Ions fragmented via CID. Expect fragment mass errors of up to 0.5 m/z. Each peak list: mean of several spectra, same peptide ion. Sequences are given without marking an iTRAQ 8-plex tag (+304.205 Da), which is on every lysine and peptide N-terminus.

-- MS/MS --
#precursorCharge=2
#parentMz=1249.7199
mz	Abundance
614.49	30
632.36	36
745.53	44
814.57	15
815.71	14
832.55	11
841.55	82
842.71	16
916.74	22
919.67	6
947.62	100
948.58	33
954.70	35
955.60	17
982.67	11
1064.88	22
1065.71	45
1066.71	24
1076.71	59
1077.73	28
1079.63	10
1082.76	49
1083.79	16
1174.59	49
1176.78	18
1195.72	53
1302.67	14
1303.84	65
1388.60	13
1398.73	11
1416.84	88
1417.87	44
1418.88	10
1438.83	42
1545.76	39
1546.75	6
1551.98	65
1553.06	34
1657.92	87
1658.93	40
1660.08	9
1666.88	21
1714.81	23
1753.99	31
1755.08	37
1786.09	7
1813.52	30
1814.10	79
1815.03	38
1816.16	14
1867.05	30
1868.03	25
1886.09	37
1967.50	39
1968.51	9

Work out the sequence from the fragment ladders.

Precursor m/z = 1249.7199, charge = 2+, neutral mass = 2497.425 Da.

y series | from C-terminus | start H2O + H+ (19.018):
y2 614.49: +595.47 = a gap consistent with K(+304.21) + Y
y? 841.55: +227.06 = a gap consistent with A + R, or L/I + N, or Q + V
y? 954.70: +113.15 = L/I
y? 1082.76: +128.06 = Q
y? 1195.72: +112.96 = L/I
y? 1438.83: +243.11 = a gap consistent with D + Q, or E + N, or G + W, or R + S
y? 1551.98: +113.15 = L/I
y? 1666.88: +114.90 = D
y? 1753.99: +87.11 = S
y? 1867.05: +113.06 = L/I
From the final y ion to the full peptide (MH+): 631.38 = a stretch that the mass alone does not identify

b ladder from the N-terminus, baseline proton = 1.007:
b? 632.36: +631.35 = a stretch that the mass alone does not identify
b? 745.53: +113.17 = L/I
b? 832.55: +87.02 = S
b? 947.62: +115.07 = D
b? 1174.59: +226.97 = a gap consistent with A + R, or L/I + N, or Q + V
b? 1303.84: +129.25 = E
b? 1416.84: +113.00 = L/I
b? 1657.92: +241.08 = a gap consistent with L/I + Q
b? 1714.81: +56.89 = G
b? 1814.10: +99.29 = V
Subtracting water and the last b ion from MH+: 666.32 = a stretch that the mass alone does not identify

From b 1174.59, y 1438.83 and the neutral mass: 113.98 = N
From b 1814.10, y 614.49 and the neutral mass: 70.85 = A

That gives [631.35]LSDLNELQLGVA[595.47]; these steps do not settle the rest. L is written for L/I.

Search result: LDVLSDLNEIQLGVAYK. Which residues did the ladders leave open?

Gap 631.35 -> (+304.21)-LDV (631.385)
Gap 595.47 -> YK(+304.21) (595.364)
The whole peptide comes to 2497.425 Da, against 2497.425 measured.

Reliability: 0.99
Labelled peaks: 614.49 y(2)+; 632.36 b(3)+; 745.53 b(4)+; 814.57 b(5)-H2O+; 832.55 b(5)+; 841.55 y(5)+; 842.71 y(5)+ iso1; 919.67 a(6)+; 947.62 b(6)+; 948.58 b(6)+ iso1; 954.70 y(6)+; 955.60 y(6)+ iso1; 1064.88 y(7)-H2O+; 1082.76 y(7)+; 1083.79 y(7)+ iso1; 1174.59 b(8)+; 1195.72 y(8)+; 1303.84 b(9)+; 1398.73 b(10)-H2O+; 1416.84 b(10)+; 1417.87 b(10)+ iso1; 1438.83 y(10)+; 1551.98 y(11)+; 1553.06 y(11)+ iso1; 1657.92 b(12)+; 1658.93 b(12)+ iso1; 1666.88 y(12)+; 1714.81 b(13)+; 1753.99 y(13)+; 1755.08 y(13)+ iso1; 1786.09 a(14)+; 1814.10 b(14)+; 1815.03 b(14)+ iso1; 1867.05 y(14)+; 1868.03 y(14)+ iso1